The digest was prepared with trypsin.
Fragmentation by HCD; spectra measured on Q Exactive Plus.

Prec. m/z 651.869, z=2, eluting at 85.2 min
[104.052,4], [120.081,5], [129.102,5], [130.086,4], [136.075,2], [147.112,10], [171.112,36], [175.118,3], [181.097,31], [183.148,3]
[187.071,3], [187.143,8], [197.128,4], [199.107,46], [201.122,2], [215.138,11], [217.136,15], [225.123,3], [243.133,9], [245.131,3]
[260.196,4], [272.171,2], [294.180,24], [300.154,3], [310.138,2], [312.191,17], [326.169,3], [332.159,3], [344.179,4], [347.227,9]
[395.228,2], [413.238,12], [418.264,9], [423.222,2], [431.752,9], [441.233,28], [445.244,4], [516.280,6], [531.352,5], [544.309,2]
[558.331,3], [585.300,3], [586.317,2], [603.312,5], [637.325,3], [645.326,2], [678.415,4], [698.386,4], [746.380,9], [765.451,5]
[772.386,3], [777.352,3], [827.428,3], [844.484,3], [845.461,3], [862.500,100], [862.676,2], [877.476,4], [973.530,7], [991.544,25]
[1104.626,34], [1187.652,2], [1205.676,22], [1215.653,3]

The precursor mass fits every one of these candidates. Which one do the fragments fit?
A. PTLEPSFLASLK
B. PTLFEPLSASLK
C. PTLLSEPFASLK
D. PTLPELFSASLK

PTLEPSFLASLK, option A. The number of matched b and y ions is 16 for A, 10 for B, 9 for C and 10 for D.

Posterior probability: 99%
Peak identities:
ion	m/z
immonium F	120.081
y(1)-H2O+	129.102
y(1)-NH3+	130.086
y(1)+	147.112
a(2)+	171.112
b(2)-H2O+	181.097
internal TL-CO	187.143
internal TL-H2O	197.128
b(2)+	199.107
internal SL	201.122
internal TL	215.138
internal LE-H2O	225.123
internal LE	243.133
y(2)+	260.196
b(3)-H2O+	294.180
b(3)+	312.191
internal TLE-H2O	326.169
internal PSF	332.159
internal TLE	344.179
y(3)+	347.227
a(4)+	413.238
y(4)+	418.264
b(4)-H2O+	423.222
y(8)++	431.752
b(4)+	441.233
internal PSFL	445.244
internal PSFLA	516.280
y(5)+	531.352
y(10)-NH3++	544.309
internal PSFLAS	603.312
y(6)+	678.415
y(7)+	765.451
b(7)+	772.386
y(8)-H2O+	844.484
y(8)+	862.500
y(9)-H2O+	973.530
y(9)+	991.544
y(10)+	1104.626
y(11)-H2O+	1187.652
y(11)+	1205.676